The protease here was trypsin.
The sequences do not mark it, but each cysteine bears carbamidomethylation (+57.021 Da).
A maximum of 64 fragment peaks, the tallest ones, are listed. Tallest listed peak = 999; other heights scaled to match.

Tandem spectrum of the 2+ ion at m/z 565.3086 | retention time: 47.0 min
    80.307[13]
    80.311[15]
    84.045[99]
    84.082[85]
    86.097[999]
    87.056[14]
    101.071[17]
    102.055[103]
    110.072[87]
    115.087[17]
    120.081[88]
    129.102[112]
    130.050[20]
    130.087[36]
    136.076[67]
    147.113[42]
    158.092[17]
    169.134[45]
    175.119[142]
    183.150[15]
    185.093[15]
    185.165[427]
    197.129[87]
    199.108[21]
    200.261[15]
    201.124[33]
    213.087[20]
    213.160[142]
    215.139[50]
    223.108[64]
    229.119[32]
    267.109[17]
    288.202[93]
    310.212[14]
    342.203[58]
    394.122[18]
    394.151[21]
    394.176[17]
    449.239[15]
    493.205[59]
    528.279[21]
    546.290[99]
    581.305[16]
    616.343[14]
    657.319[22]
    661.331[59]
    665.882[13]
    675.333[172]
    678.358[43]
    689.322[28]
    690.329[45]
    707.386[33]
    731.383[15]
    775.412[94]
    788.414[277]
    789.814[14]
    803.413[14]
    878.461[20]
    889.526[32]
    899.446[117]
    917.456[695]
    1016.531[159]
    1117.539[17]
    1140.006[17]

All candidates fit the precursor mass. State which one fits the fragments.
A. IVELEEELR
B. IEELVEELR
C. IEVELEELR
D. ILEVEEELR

A, peptide IVELEEELR. Matched b and y ions by option: 9 for A, 4 for B, 6 for C and 5 for D.

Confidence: confident, 99%
Assigned peaks:
ion	m/z
Imm-L/I	86.097
y7	917.456
a2	185.165
y6	788.414
y5	675.333
y8	1016.531
b2	213.160
y1	175.119
y7-H2O	899.446
Imm-E	102.055
y4	546.290
Imm-E-H2O	84.045
y2	288.202
b3	342.203
VE-CO internal	201.124
VE internal	229.119
y5-H2O	657.319
y4-H2O	528.279
y1-NH3	158.092